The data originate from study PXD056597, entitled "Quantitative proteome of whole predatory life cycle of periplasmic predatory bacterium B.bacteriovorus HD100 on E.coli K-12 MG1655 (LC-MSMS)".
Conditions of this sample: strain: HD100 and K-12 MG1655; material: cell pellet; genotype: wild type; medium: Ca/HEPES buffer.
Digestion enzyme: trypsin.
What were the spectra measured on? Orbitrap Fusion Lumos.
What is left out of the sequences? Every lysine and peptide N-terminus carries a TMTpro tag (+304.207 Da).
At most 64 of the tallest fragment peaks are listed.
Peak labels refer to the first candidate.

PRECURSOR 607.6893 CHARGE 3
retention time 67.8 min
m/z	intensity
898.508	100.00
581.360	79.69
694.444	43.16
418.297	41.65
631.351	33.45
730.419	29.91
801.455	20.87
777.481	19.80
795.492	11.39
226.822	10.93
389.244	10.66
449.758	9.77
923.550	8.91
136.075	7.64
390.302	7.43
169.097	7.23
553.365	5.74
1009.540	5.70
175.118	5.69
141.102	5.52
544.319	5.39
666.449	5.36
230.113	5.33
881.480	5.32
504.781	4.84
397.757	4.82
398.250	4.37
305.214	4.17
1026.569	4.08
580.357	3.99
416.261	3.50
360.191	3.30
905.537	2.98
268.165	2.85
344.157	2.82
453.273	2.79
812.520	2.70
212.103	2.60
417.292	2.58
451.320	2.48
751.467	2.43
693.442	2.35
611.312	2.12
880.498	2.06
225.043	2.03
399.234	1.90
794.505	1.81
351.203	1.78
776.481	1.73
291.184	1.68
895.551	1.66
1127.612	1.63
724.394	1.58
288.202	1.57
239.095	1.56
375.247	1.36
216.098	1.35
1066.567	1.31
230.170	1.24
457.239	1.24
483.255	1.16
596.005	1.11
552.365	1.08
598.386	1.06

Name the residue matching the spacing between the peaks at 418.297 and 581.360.
The separation is 163.063, consistent with tyrosine (Y) at residue mass 163.063.

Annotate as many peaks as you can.
Imm-Y	136.075
int PA-CO	141.102
int PA	169.097
y1	175.118
int TQ-H2O	212.103
int SQ	216.098
int TQ	230.113
int PAV	268.165
y2	288.202
intact tag	305.214
int SQQ	344.157
a1	390.302
y3-H2O	398.250
y3-NH3	399.234
y3	416.261
b1	418.297
y8^2	449.758
int SQQI	457.239
int PAVSQ	483.255
y9-H2O^2	504.781
y4	544.319
a2	553.365
b2	581.360
int PAVSQQ	611.312
y5	631.351
a3	666.449
b3	694.444
y6	730.419
b4-H2O	777.481
b4	795.492
y7	801.455
y8-H2O	880.498
y8-NH3	881.480
a5	895.551
y8	898.508
b5-H2O	905.537
b5	923.550
y9-NH3	1009.540
y9	1026.569
y10	1127.612

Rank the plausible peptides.
1. LYLTQPAVSQQIR 99%